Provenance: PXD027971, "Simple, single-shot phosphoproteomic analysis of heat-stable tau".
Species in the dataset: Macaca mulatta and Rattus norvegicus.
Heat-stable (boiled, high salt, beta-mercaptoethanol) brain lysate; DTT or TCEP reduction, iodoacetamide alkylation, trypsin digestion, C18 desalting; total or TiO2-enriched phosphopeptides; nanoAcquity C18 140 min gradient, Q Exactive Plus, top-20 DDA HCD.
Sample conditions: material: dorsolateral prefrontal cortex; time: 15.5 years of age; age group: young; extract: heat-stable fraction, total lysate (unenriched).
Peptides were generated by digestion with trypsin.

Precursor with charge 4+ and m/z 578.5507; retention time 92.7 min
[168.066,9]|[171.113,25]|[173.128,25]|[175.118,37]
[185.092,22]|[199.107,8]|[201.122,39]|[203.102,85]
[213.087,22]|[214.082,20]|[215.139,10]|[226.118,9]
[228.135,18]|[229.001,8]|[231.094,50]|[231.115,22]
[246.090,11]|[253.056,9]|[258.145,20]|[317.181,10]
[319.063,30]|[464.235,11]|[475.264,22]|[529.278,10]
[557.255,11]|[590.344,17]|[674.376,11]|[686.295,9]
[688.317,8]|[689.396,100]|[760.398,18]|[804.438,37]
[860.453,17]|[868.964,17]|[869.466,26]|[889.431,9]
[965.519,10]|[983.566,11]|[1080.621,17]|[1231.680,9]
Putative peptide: TESSGIETEPTVHRLPLSTEK
Confidence: 90%
Other possibilities: none
Mods: none | Theoretical neutral mass: 2310.1703 Da | Share of listed intensity explained: 64% | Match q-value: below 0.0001 | Order not shown by the fragments: T1-E2, S3-I6, T8-E9, P10-T11, H13-L15, P16-L17, S18-K21
Peak assignments:
- 171.113: internal GI
- 173.128: internal TV-CO
- 199.107: internal PT
- 201.122: internal TV
- 203.102: a2
- 213.087: b2-H2O
- 231.094: b2
- 258.145: y2-H2O
- 464.235: y4
- 557.255: b6-H2O
- 590.344: y10++
- 674.376: y6
- 686.295: b7-H2O
- 689.396: y12++
- 804.438: y14++
- 860.453: y15-NH3++
- 868.964: y15++
- 869.466: y15++ M+1
- 1080.621: y9